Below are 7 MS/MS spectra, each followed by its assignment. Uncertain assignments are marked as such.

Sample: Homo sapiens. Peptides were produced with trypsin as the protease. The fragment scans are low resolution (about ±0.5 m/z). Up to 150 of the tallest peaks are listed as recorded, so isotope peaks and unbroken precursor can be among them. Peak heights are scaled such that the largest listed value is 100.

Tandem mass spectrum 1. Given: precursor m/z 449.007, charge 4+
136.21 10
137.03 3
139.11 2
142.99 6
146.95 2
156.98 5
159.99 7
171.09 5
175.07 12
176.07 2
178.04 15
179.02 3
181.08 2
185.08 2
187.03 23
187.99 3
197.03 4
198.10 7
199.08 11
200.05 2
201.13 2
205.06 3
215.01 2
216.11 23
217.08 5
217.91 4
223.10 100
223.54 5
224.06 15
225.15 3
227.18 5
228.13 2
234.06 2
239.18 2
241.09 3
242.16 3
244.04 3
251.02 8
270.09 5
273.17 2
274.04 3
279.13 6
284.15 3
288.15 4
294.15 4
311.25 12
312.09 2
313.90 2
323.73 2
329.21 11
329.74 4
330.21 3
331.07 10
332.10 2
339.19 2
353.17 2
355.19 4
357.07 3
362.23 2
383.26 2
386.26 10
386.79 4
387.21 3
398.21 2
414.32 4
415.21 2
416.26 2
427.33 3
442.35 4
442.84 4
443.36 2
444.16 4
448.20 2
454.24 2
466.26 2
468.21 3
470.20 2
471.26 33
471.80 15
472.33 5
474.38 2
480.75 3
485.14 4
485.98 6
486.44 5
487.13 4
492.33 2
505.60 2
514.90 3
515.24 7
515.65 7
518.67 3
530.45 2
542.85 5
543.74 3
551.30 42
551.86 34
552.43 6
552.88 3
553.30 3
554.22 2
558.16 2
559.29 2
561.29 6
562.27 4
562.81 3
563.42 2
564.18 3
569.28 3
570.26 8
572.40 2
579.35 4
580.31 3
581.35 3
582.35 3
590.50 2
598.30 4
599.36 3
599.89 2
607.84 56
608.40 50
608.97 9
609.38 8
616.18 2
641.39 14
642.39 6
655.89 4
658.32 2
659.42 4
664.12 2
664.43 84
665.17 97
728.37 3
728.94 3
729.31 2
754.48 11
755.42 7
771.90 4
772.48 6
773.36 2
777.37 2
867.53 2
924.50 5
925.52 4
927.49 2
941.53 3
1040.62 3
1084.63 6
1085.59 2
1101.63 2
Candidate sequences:
* SYSKLLC[Carbamidomethyl]GLLAE[Methyl]RLR (confidence 70%)
* SYSKLLC[Carbamidomethyl]GLLAER[Methyl]LR (confidence 20%)
The peaks do not settle the modification site.
Marked peaks, taking the likeliest candidate:
  136.21 immonium Y
  175.07 y1
  223.10 a2
  251.02 b2
  288.15 y2
  386.26 y6(2+)
  466.26 b4
  471.26 y8(2+)
  551.30 y9(2+)
  579.35 b5
  607.84 y10(2+)
  641.39 y5-NH3
  642.39 y5-NH3 13C
  658.32 y5
  664.43 y11(2+)
  754.48 y6-NH3
  755.42 y6-NH3 13C
  941.53 y8
  1101.63 y9

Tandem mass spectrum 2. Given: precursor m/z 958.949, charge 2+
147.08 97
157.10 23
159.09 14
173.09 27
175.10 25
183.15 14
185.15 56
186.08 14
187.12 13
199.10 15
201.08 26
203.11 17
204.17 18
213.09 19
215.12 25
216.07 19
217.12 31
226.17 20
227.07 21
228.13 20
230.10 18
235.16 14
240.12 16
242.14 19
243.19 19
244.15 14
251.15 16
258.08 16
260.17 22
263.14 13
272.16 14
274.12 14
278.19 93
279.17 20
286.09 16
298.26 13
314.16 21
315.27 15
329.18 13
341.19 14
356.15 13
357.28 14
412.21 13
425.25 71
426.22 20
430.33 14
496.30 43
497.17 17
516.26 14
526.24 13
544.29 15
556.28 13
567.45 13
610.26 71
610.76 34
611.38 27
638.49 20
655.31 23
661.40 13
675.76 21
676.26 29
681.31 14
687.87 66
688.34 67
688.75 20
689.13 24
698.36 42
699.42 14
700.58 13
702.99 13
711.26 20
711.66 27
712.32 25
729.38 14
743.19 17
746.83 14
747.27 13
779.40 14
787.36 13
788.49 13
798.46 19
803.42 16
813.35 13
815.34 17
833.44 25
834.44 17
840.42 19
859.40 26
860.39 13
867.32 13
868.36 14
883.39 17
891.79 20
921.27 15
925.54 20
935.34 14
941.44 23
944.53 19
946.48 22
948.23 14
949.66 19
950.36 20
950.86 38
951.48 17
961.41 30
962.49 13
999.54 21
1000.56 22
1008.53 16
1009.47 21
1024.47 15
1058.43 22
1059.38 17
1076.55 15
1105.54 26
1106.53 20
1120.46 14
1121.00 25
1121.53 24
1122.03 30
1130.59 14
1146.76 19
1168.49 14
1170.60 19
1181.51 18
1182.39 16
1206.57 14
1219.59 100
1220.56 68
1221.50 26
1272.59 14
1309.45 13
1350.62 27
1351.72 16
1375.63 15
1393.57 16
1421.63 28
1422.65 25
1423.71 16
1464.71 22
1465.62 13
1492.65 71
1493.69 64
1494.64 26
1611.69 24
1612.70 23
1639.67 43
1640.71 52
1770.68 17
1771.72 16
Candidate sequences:
* LAEQAERYE[Methyl]DMAAFMK (confidence 55%)
* LAEQAERYED[Methyl]MAAFMK (confidence 20%)
* LAEQAE[Methyl]RYEDMAAFMK (confidence 5%)
The peaks do not settle the modification site.
Marked peaks, taking the likeliest candidate:
  147.08 y1
  157.10 a2
  185.15 b2
  260.17 y2-H2O
  278.19 y2
  314.16 b3
  425.25 y3
  426.22 y3 13C
  496.30 y4
  497.17 y4 13C
  567.45 y5
  610.26 b10(2+)
  638.49 y10(2+)
  681.31 y6-NH3
  698.36 y6
  699.42 y6 13C
  798.46 b7
  813.35 y7
  950.86 precursor-NH3(2+)
  961.41 b8
  962.49 b8 13C
  1219.59 b10
  1220.56 b10 13C
  1350.62 b11
  1351.72 b11 13C
  1421.63 b12
  1422.65 b12 13C
  1492.65 b13
  1493.69 b13 13C
  1639.67 b14
  1640.71 b14 13C

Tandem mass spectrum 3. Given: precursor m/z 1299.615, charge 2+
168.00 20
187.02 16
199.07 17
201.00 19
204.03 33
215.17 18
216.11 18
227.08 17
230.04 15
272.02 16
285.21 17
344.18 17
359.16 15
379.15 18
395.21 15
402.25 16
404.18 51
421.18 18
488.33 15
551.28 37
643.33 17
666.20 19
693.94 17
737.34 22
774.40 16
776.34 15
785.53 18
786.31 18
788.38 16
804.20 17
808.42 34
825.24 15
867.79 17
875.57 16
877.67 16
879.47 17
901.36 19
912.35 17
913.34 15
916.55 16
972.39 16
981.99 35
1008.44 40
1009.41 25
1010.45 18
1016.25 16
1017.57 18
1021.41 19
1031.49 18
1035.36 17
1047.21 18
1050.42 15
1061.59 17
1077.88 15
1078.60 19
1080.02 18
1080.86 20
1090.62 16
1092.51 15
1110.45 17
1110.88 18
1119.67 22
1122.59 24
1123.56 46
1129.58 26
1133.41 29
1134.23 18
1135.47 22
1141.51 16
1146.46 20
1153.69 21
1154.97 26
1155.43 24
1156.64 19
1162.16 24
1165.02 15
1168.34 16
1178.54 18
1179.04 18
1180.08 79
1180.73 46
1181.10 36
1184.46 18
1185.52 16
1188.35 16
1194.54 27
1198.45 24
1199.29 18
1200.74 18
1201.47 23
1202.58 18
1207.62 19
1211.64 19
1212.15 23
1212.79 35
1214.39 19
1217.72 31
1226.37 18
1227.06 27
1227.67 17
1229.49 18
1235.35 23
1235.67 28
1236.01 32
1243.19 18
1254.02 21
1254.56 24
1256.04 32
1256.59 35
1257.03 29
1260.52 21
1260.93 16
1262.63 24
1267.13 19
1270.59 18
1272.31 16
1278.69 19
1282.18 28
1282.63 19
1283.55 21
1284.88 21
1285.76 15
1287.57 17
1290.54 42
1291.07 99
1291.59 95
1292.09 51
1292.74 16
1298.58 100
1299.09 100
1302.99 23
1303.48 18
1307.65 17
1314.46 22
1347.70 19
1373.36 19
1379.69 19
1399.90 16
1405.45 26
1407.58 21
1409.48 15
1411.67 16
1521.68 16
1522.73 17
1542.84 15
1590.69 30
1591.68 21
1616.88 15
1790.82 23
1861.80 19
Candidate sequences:
* SQYEQLAEQNRKDAEAWFNE[Methyl]K (confidence 90%)
Marked peaks:
  199.07 b2-NH3
  216.11 b2
  379.15 b3
  404.18 y3
  551.28 y4
  737.34 y5
  808.42 y6
  981.99 y16(2+)
  1008.44 y8
  1009.41 y8 13C
  1123.56 y9
  1256.59 y20(2+)
  1291.07 precursor-H2O(2+)
  1291.59 precursor-NH3(2+)
  1347.70 b11
  1407.58 y11
  1521.68 y12
  1522.73 y12 13C
  1590.69 b13
  1591.68 b13 13C
  1790.82 b15
  1861.80 b16

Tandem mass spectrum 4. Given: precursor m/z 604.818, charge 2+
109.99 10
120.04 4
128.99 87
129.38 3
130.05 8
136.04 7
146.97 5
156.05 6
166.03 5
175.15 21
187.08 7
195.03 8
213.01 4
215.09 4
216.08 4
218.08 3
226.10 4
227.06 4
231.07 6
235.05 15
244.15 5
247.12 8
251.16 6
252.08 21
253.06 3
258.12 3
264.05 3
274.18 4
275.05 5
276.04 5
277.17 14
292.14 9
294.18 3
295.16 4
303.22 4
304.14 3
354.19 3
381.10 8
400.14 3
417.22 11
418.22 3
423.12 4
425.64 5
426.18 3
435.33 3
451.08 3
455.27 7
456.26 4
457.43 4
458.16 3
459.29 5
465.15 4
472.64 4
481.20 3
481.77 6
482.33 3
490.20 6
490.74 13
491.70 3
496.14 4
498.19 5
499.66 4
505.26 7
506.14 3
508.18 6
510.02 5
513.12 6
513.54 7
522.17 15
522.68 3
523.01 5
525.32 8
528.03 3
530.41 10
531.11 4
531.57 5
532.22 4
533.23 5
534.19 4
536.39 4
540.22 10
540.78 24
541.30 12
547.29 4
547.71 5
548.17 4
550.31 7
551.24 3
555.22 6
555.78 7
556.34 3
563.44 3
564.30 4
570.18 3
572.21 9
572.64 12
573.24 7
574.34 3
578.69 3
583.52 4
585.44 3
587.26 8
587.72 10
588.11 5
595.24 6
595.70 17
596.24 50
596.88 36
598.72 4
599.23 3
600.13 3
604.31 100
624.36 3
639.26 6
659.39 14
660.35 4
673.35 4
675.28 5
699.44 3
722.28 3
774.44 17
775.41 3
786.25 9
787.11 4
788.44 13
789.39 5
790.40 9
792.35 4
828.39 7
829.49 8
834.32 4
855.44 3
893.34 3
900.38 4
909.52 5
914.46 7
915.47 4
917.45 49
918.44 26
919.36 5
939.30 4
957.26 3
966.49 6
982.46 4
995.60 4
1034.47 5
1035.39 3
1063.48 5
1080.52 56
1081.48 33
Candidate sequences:
* KYE[Methyl]DEINKR (confidence 55%)
* KYED[Methyl]EINKR (confidence 35%)
The peaks do not settle the modification site.
Marked peaks, taking the likeliest candidate:
  136.04 immonium Y
  175.15 y1
  274.18 b2-H2O
  275.05 b2-NH3
  292.14 b2
  303.22 y2
  417.22 y3 or b3-H2O
  530.41 y4
  532.22 b4-H2O
  533.23 b4-NH3
  540.78 y8(2+)
  550.31 b4
  596.24 precursor-H2O(2+)
  659.39 y5
  660.35 y5 13C
  774.44 y6
  792.35 b6
  917.45 y7
  918.44 y7 13C
  1034.47 b8
  1035.39 b8 13C
  1063.48 y8-NH3
  1080.52 y8
  1081.48 y8 13C

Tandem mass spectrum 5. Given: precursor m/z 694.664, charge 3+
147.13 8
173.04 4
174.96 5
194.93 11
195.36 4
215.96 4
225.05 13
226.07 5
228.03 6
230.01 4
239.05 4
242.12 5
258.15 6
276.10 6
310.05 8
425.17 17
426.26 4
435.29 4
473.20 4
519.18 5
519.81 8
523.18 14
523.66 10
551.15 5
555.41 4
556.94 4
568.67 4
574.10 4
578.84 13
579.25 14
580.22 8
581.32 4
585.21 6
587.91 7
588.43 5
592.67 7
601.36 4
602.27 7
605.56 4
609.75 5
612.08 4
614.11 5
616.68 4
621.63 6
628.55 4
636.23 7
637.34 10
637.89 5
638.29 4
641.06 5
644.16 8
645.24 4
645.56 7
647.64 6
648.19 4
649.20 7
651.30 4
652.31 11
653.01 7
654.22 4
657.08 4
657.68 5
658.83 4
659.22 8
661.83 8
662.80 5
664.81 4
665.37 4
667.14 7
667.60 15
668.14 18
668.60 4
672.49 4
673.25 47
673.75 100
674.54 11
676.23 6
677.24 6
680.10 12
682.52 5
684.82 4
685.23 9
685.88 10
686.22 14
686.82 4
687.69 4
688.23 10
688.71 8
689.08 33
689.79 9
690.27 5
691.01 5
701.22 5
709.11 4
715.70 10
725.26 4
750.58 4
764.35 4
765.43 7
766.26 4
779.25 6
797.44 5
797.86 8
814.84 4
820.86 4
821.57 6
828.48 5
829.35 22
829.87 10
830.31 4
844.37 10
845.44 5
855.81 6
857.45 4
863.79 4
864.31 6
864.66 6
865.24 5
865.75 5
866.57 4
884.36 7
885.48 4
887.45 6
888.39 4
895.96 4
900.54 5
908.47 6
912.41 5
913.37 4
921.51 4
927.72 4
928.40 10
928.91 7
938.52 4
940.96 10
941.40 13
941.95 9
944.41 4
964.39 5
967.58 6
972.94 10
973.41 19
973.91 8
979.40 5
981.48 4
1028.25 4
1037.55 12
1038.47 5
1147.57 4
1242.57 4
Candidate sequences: not identified

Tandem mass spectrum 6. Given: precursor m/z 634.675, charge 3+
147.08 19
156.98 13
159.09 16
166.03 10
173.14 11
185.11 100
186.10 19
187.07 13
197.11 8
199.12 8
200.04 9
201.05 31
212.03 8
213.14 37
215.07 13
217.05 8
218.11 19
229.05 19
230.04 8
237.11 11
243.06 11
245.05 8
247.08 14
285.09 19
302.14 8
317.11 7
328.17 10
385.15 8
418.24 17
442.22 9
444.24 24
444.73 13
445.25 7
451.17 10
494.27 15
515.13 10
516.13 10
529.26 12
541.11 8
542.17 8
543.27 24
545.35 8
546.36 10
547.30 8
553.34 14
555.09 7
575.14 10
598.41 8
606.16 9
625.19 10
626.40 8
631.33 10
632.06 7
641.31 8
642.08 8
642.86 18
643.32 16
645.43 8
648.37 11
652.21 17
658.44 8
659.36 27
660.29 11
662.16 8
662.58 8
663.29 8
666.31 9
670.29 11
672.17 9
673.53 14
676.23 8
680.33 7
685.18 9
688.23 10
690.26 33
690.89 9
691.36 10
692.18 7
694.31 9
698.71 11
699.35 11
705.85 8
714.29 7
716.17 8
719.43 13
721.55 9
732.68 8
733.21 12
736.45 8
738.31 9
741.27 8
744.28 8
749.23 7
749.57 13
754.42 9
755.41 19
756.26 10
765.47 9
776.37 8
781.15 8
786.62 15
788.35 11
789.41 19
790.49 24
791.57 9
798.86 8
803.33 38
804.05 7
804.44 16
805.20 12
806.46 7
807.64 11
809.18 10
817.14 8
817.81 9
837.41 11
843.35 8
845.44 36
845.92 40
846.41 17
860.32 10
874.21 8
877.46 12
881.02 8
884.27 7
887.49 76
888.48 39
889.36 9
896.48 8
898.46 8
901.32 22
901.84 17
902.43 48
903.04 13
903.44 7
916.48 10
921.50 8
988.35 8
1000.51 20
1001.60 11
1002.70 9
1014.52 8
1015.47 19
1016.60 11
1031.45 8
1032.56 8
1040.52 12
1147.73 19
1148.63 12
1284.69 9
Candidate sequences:
* VLDFE[Methyl]HFLPMLQTVAK (confidence 85%)
Marked peaks:
  147.08 y1
  185.11 a2
  213.14 b2
  218.11 y2
  317.11 y3
  328.17 b3
  418.24 y4
  444.24 y8(2+)
  529.26 y5-NH3
  546.36 y5
  642.86 y11(2+)
  659.36 y6
  660.29 y6 13C
  714.29 y12(2+)
  755.41 b6
  756.26 b6 13C
  790.49 y7
  791.57 y7 13C
  845.92 y14(2+)
  887.49 y8
  888.48 y8 13C
  902.43 b7
  1000.51 y9
  1001.60 y9 13C
  1015.47 b8
  1016.60 b8 13C
  1147.73 y10
  1148.63 y10 13C
  1284.69 y11

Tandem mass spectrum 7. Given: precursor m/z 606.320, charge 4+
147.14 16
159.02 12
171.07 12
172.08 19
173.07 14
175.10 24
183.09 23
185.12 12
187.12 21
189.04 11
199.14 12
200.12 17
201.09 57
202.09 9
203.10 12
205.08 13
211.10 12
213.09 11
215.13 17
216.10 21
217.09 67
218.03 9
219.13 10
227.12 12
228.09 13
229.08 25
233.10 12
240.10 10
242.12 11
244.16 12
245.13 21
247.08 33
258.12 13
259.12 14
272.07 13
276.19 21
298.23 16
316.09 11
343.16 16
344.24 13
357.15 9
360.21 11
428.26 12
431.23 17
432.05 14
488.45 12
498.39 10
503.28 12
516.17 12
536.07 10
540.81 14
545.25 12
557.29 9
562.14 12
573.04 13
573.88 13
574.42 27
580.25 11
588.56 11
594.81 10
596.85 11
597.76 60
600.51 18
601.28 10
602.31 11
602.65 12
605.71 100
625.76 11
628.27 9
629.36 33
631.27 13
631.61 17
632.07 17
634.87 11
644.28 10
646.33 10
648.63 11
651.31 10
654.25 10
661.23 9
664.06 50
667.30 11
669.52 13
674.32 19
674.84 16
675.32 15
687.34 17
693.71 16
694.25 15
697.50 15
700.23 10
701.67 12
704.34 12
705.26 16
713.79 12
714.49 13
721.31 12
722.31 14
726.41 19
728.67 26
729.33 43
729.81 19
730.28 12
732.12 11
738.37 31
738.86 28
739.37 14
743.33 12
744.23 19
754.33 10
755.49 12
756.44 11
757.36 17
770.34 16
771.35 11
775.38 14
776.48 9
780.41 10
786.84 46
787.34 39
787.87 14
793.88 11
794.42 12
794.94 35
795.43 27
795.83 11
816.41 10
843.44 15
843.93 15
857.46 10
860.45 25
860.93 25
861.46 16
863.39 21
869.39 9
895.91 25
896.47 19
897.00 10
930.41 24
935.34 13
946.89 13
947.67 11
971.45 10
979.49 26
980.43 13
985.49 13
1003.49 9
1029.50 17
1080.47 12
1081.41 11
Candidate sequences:
* EVSTNTAMIQTSKTEITELR[Methyl]R (confidence 40%)
* EVSTNTAMIQTSKTEITE[Methyl]LRR (confidence 35%)
* EVSTNTAMIQTSKTE[Methyl]ITELRR (confidence 10%)
The peaks do not settle the modification site.
Marked peaks, taking the likeliest candidate:
  175.10 y1
  201.09 a2
  229.08 b2
  316.09 b3
  597.76 y15(3+)
  674.32 y11(2+)
  738.37 y12(2+)
  794.94 y13(2+)
  860.45 y14(2+)
  895.91 y15(2+)
  930.41 y7
  1003.49 y17(2+)